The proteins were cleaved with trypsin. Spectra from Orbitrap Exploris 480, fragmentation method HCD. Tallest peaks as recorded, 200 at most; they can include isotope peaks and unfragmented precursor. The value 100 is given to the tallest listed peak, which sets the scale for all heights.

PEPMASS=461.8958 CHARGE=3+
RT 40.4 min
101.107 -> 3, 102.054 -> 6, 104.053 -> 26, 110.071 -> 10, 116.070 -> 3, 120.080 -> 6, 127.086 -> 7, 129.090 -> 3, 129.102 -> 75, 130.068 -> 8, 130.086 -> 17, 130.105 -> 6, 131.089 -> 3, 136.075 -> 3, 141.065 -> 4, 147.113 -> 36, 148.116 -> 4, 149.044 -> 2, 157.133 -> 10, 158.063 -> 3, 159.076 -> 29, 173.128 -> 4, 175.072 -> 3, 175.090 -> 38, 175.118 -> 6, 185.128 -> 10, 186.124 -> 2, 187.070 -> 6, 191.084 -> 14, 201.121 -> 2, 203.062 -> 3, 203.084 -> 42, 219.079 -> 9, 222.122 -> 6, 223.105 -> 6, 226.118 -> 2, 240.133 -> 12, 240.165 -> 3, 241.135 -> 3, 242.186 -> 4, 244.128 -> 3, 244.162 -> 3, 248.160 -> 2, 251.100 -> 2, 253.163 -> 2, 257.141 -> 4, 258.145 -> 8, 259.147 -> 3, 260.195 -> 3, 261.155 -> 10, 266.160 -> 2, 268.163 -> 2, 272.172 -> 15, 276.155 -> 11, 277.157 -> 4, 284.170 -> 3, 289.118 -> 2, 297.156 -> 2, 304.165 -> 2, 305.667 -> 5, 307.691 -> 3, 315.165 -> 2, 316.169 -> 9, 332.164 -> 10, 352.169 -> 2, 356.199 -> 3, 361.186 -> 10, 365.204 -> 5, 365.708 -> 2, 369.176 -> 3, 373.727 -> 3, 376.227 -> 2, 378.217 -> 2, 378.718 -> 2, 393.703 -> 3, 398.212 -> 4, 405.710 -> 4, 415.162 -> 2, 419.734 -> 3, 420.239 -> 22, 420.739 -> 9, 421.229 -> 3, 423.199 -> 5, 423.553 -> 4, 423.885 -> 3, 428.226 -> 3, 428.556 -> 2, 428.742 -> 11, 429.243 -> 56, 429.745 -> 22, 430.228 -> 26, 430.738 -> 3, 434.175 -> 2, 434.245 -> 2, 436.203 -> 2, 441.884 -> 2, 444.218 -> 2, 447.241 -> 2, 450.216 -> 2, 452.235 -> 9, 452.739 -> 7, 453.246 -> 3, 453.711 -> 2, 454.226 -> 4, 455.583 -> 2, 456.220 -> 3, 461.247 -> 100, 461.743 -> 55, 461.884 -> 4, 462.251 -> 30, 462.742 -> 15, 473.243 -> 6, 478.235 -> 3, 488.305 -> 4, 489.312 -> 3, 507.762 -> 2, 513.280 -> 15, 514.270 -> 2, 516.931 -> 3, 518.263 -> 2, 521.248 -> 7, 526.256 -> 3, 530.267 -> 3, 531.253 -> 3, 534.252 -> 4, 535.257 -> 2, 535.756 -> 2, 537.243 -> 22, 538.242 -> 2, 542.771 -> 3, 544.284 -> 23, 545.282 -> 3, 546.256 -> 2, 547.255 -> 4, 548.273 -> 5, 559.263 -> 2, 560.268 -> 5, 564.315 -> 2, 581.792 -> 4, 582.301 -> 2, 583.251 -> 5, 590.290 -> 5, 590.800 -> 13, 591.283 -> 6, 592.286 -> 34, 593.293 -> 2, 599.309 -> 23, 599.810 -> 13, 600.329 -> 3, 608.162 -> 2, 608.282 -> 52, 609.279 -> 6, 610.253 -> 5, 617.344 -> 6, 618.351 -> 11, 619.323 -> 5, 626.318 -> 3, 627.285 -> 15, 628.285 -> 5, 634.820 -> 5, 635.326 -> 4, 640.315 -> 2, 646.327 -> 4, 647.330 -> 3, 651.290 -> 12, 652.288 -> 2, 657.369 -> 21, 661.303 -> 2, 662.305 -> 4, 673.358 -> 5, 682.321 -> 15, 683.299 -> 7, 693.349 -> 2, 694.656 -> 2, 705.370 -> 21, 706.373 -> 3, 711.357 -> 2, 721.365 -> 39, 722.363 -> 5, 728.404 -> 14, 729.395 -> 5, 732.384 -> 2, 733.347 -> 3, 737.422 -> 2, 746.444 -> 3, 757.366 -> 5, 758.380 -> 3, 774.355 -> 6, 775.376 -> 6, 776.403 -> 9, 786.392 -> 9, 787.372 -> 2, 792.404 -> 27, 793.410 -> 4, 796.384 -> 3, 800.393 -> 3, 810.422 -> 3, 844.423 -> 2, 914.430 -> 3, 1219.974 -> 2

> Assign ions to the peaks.
y1 147.113, y2 284.170, y3 398.212, y5 627.285, y6 774.355, y7 2+ 436.203, y9 2+ 542.771, y10 2+ 599.309, y11 2+ 634.820, y11 3+ 423.553, b2 187.070, b5 513.280, b5 2+ 257.141, b6 2+ 305.667, y1-H2O 129.102, y1-NH3 130.086, y2-H2O 266.160, y5-NH3 610.253, y9-NH3 2+ 534.252, y10-NH3 2+ 590.800, y11-NH3 2+ 626.318, b6-NH3 2+ 297.156, a2 159.076, prec-NH3 3+ 456.220, K immonium 101.107, H immonium 110.071, F immonium 120.080, y1-H2O isotope 130.105, y1-NH3 isotope 131.089, y1 isotope 148.116, y11 3+ isotope 423.885, y10 2+ isotope 599.810, y5 isotope 628.285, y11 2+ isotope 635.326

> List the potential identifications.
DALRGPFNDNHK [probable, 95%]
Apparently also in the isolation window: MAIANTM(+15.99)R, 2+, precursor 462.23. Ions: y1 175.118, b2 203.084, b3 316.169, y3 423.199, y4 537.243, y5 608.282, y6 721.365, y7 792.404